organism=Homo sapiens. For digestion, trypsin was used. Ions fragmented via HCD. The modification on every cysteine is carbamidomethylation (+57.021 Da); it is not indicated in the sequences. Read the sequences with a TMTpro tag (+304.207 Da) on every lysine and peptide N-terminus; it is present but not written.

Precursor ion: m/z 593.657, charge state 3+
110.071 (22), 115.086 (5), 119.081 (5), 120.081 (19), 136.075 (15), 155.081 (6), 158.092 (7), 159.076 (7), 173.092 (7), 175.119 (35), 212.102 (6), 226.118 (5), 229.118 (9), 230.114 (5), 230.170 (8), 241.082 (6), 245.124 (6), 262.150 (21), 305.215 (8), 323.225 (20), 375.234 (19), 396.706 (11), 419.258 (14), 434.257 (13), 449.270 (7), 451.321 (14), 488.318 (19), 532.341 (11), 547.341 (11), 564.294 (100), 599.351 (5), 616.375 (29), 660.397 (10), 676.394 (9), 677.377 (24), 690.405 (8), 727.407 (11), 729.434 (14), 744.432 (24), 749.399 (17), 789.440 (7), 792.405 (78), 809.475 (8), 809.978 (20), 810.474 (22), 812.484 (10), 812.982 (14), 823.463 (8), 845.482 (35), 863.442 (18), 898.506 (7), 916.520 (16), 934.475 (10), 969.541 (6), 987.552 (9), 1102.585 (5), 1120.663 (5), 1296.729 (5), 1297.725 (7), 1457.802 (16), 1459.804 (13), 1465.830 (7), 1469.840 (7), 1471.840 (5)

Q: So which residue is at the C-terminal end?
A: R, arginine.

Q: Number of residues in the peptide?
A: Residues: 14.

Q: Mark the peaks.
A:
- y1, 175.12
- y2, 262.15
- y3, 375.23
- y4, 488.32
- y5, 616.38
- y6, 744.43
- y7, 845.48
- y8, 916.52
- y9, 987.55
- y10, 1102.59
- b2, 449.27
- b3, 564.29
- b4, 677.38
- b5, 792.41
- b6, 863.44
- b7, 934.48
- y1-17, 158.09
- y2-17, 245.12
- y5-17, 599.35
- y6-17, 727.41
- y8-18, 898.51
- y9-18, 969.54
- AT-18 internal, 155.08
- AT internal, 173.09
- TQ-18 internal, 212.10
- DL internal, 229.12
- TQ internal, 230.11
- tag ion, 305.22

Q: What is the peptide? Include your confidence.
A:
  GSDLDAATQQLLSR (99%)

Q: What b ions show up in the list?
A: b2, b3, b4, b5, b6 and b7.

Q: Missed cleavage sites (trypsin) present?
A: Count: 0.